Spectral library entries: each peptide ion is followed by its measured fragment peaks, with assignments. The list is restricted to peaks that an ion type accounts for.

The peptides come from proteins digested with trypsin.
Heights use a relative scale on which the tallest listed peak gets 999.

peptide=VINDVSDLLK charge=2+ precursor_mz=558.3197
129.10;56 <y1-H2O>
130.09;142 <y1-NH3>
147.11;134 <y1>
185.16;999 <a2>
213.16;195 <b2>
260.20;91 <y2>
316.15;121 <int(SDL)>
329.14;120 <int(NDV)>
373.28;75 <y3>
575.34;169 <y5>
674.41;67 <y6>
789.44;104 <y7>
886.46;65 <y8-NH3>
903.47;281 <y8>
ID confidence: 99%

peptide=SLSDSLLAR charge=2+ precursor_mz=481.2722
158.09;32 <y1-NH3>
173.13;999 <a2>
175.12;205 <y1>
201.12;202 <b2>
246.16;46 <y2>
290.10;49 <int(SDS)>
342.21;33 <y3-NH3>
359.24;68 <y3>
385.17;29 <b4-H2O>
472.33;58 <y4>
559.36;253 <y5>
674.38;78 <y6>
761.42;529 <y7>
ID confidence: 90%

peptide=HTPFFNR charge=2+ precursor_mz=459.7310
120.08;200 <imm(F)>
158.09;89 <y1-NH3>
175.12;545 <y1>
211.12;235 <a2>
239.11;534 <b2>
272.14;70 <y2-NH3>
289.16;41 <y2>
392.20;47 <int(PFF)>
419.20;58 <y3-NH3>
436.23;70 <y3>
450.73;153 <precursor-H2O++>
583.30;134 <y4>
663.32;97 <y5-NH3>
680.35;999 <y5>
781.40;133 <y6>
ID confidence: 99%

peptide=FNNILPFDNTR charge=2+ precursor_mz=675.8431
120.08;458 <imm(F)>
158.09;26 <y1-NH3>
175.12;169 <y1>
200.14;111 <int(NI-CO)>
216.10;28 <int(NT)>
228.13;70 <int(NI)>
229.09;101 <int(NN)>
234.12;35 <a2>
245.09;82 <b2-NH3>
262.12;514 <b2>
341.22;23 <int(NIL)>
342.18;84 <int(NNI)>
359.13;81 <b3-NH3>
360.16;32 <int(PFD)>
373.18;34 <y3-NH3>
375.19;24 <y6++>
376.16;341 <b3>
390.21;241 <y3>
461.25;88 <a4>
472.22;27 <b4-NH3>
489.24;62 <b4>
505.24;42 <y4>
575.25;21 <int(PFDNT)>
652.31;33 <y5>
749.36;999 <y6>
844.43;32 <y7-H2O>
845.42;43 <y7-NH3>
862.44;503 <y7>
975.52;93 <y8>
1072.54;24 <y9-NH3>
1089.57;101 <y9>
ID confidence: 99%